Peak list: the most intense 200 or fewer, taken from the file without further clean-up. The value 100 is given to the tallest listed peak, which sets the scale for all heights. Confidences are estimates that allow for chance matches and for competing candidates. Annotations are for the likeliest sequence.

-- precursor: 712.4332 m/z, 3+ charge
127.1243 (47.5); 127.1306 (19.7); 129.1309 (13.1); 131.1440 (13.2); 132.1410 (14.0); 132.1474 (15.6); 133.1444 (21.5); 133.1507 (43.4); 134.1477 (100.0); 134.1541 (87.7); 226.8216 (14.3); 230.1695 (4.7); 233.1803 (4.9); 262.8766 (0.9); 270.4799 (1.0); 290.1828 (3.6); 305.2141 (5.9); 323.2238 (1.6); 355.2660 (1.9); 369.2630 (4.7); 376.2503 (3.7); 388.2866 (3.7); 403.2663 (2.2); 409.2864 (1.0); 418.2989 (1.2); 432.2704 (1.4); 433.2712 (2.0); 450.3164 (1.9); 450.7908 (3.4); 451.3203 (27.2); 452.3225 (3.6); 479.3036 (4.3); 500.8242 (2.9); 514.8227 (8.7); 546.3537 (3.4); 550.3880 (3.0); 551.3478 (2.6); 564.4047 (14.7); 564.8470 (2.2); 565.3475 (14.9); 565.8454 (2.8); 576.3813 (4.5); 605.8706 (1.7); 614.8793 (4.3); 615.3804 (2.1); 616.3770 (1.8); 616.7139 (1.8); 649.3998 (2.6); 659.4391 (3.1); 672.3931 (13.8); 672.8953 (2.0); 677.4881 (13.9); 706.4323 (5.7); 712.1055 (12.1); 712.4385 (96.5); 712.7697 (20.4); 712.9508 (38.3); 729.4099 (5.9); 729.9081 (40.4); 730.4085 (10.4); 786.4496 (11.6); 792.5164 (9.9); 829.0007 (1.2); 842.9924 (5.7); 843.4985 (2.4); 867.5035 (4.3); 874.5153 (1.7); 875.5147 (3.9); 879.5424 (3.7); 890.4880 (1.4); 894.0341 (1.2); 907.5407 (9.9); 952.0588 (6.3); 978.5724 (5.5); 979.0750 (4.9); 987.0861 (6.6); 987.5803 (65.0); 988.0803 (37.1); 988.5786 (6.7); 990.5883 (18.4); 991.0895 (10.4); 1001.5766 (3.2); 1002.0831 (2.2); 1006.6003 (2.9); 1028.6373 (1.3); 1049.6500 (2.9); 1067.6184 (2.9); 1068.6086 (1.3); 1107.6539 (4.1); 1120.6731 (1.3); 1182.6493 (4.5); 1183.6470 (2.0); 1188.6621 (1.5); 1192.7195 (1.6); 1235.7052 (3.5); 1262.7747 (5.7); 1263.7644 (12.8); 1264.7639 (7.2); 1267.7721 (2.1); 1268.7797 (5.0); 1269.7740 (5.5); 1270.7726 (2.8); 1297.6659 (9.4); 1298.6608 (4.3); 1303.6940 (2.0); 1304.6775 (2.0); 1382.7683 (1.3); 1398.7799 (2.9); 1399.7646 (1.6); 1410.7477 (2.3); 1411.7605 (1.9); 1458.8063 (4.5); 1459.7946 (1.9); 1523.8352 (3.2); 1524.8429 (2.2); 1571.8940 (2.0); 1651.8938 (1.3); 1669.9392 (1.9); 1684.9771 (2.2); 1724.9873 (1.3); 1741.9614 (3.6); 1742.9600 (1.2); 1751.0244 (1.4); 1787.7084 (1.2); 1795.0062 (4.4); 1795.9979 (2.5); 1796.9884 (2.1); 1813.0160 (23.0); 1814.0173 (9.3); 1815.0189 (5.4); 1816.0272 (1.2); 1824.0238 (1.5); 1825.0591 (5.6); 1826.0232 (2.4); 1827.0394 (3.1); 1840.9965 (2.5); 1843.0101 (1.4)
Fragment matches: reporter (127.1243), reporter (127.1306), reporter (129.1309), reporter (131.1440), reporter (132.1410), reporter (132.1474), reporter (133.1444), reporter (133.1507), reporter (134.1477), reporter (134.1541), tag ion (305.2141), b1++ (369.2630), b2++ (450.7908), y1 (451.3203), y1 M+1 (452.3225), b3++ (479.3036), b4++ (514.8227), y2 (564.4047), b5++ (565.3475), b5++ M+1 (565.8454), b6-H2O++ (605.8706), b6++ (614.8793), b6++ M+1 (615.3804), b7++ (672.3931), b7++ M+1 (672.8953), y3 (677.4881), parent-H2O+++ (706.4323), parent+++ (712.4385), parent+++ M+1 (712.7697), b8++ (729.9081), b8++ M+1 (730.4085), b9++ (786.4496), y4 (792.5164), b10++ (842.9924), b10++ M+1 (843.4985), y5 (907.5407), b4 (1028.6373), y7 (1107.6539), y9 (1235.7052), y10 (1398.7799), b8 (1458.8063), b9 (1571.8940), b10 (1684.9771)
Peptide: (tmtpro)-K(tmtpro)YGATVDDILK(tmtpro) [99%]
Mass error: -2.0 ppm
Share of listed intensity explained: 60%
Bonds covered: 10 of 10
Protein: DNA repair protein RecN (recN, Q6MII4)
Position in protein: 324-334
Protein's organism: Bdellovibrio bacteriovorus
Order taken from the database: none
Apparently also in the isolation window: (tmtpro)-AGILSEVK(tmtpro), 2+, precursor 712.95. Ions: b2 (433.2712), b3 (546.3537), y2 (550.3880), b4 (659.4391), b6 (875.5147), y5 (879.5424), y7 (1049.6500)

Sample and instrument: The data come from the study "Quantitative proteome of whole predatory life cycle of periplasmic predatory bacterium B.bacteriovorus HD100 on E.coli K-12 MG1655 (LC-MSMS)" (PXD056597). The sample material stems from Bdellovibrio bacteriovorus HD100. The sample: strain: HD100 and K-12 MG1655; material: cell pellet; genotype: wild type; medium: Ca/HEPES buffer. The peptides result from digestion with trypsin. Measurements were performed with Orbitrap Fusion Lumos as the instrument.